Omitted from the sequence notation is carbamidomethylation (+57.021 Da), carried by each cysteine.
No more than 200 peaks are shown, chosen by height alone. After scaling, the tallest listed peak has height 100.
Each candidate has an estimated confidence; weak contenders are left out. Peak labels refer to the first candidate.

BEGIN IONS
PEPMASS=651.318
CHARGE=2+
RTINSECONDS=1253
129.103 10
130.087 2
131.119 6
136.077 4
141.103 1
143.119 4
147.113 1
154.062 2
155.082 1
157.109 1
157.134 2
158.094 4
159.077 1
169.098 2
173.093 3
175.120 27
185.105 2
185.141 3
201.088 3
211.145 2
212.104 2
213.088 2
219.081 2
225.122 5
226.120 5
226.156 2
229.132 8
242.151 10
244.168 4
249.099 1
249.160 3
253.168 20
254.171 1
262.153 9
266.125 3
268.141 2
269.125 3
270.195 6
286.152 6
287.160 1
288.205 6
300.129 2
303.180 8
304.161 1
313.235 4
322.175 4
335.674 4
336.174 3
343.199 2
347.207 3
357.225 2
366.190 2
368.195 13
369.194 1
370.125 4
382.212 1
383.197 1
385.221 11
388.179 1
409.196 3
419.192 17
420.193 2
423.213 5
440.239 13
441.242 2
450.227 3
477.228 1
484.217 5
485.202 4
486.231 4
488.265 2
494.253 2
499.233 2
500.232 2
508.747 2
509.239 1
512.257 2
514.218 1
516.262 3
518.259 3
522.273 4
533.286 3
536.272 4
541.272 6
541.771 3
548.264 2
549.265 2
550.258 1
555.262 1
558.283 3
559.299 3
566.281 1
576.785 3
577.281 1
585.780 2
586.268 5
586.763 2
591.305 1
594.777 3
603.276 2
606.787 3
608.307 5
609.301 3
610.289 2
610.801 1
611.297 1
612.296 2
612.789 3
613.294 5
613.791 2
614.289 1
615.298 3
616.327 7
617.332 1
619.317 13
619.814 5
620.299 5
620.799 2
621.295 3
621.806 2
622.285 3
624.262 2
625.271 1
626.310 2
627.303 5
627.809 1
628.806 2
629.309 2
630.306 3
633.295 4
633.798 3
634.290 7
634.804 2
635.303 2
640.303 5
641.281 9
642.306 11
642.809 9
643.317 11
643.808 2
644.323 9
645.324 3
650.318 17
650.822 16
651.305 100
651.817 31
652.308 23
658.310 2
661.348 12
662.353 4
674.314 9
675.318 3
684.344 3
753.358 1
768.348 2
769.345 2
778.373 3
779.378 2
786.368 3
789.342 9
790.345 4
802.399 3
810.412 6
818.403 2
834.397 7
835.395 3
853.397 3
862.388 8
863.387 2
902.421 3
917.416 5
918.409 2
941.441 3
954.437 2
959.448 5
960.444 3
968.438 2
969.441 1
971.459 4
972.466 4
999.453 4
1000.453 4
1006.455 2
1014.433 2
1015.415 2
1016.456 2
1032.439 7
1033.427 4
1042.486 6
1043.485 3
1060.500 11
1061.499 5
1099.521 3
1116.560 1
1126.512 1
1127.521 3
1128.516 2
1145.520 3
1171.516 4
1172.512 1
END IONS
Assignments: y1-H2O at 157.11, y1-NH3 at 158.09, y1 at 175.12, b2-NH3 at 253.17, b2-NH3 iso1 at 254.17, b2 at 270.20, y2-NH3 at 286.15, y2 at 303.18, a3 at 357.23, b3-NH3 at 368.20, b3 at 385.22, y3-NH3 at 423.21, y3 at 440.24, y3 iso1 at 441.24, a4 at 488.27, b4-NH3 at 499.23, b4 at 516.26, b8-H2O(2+) at 555.26, y8-NH3(2+) at 586.27, y8(2+) at 594.78, b5-H2O at 626.31, b5-NH3 at 627.30, y4-H2O at 640.30, y4-NH3 at 641.28, precursor-H2O(2+) at 642.31, precursor-H2O(2+) iso1 at 642.81, precursor-H2O(2+) iso2 at 643.32, y4 at 658.31, y5 at 786.37, a6 at 834.40, a6 iso1 at 835.40, b6 at 862.39, b6 iso1 at 863.39, y6 at 917.42, a7 at 971.46, a7 iso1 at 972.47, b7 at 999.45, b7 iso1 at 1000.45, y7-H2O at 1014.43, y7-NH3 at 1015.42, y7 at 1032.44, a8 at 1099.52, b8 at 1127.52, b8 iso1 at 1128.52, y8-NH3 at 1171.52, y8-NH3 iso1 at 1172.51
Best hit: IRDMQW[Dioxidation]HQR - 90%
Formula: C54H84N20O16S | Theoretical neutral mass: 1300.6095 Da | Protein match: Beta-crystallin B2 (CRYBB2, P43320) | Position in protein: 190-198 | Protein's organism: Homo sapiens | Residues whose order the peaks leave open: none

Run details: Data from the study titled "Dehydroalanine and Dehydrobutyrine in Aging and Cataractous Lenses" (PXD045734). The sample derives from Homo sapiens. Sample details: material: lens fiber cells; extract: urea-insoluble fraction. Protein cleavage by trypsin. Mass spectrometer Q Exactive, fragmentation HCD.